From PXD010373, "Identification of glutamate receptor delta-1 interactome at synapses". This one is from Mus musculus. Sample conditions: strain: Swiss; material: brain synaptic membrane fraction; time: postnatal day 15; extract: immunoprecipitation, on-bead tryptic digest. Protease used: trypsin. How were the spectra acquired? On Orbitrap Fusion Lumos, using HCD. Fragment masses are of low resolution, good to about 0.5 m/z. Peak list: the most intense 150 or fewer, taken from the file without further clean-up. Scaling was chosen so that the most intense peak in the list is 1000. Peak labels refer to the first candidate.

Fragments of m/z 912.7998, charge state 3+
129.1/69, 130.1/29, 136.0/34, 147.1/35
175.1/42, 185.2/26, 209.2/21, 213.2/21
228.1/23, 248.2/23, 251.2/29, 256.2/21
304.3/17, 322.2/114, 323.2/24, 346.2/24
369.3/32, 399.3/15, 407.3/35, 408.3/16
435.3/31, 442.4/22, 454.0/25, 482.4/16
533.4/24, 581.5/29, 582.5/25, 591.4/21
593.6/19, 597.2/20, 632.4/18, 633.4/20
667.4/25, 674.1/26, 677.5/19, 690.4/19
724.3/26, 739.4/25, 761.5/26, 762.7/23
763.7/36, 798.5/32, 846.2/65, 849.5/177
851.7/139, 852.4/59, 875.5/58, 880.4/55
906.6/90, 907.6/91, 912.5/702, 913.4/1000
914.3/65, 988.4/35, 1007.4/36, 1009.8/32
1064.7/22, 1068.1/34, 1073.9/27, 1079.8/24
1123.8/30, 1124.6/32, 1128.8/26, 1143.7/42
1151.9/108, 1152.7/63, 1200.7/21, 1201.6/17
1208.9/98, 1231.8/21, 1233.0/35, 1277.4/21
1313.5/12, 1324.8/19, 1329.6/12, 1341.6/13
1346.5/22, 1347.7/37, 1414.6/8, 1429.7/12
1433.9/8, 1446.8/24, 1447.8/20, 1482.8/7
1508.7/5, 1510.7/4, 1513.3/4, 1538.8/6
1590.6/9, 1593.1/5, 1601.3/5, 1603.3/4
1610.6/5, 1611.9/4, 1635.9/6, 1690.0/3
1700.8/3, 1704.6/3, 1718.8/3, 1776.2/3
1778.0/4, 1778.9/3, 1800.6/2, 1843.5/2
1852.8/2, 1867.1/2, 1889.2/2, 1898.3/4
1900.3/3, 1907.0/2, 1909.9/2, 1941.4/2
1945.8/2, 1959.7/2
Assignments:
mz,ion
851.7,y22+++
322.2,b3
1151.9,y20++
129.1,y1-H2O
407.3,a4
147.1,y1
1009.8,y17++
435.3,b4
1073.9,y18++
674.1,y11++
761.5,y6
185.2,b2
533.4,y4
248.2,y2
1346.5,y11
1064.7,y18-H2O++
591.4,b6
1200.7,y10-NH3
632.4,y5
304.3,b3-H2O
1201.6,y10-NH3 13C
1329.6,y11-NH3
1590.6,y13
Suggested sequence: LAHLGVQIKGEDEEDNNLEVRETK (confidence 0.98)
Modified residues: none | Theoretical neutral mass: 2735.3726 Da | Error: +1.8 ppm | From protein: Dolichyl-diphosphooligosaccharide--protein glycosyltransferase subunit 1 (Rpn1, Q91YQ5) | Residues: 82-105 | Organism: Mus musculus | Neutral mass: 2735.378 Da | Order not shown by the fragments: L1-A2, G5-V6, I8-E11, D12-E13, E14-L18, R21-E22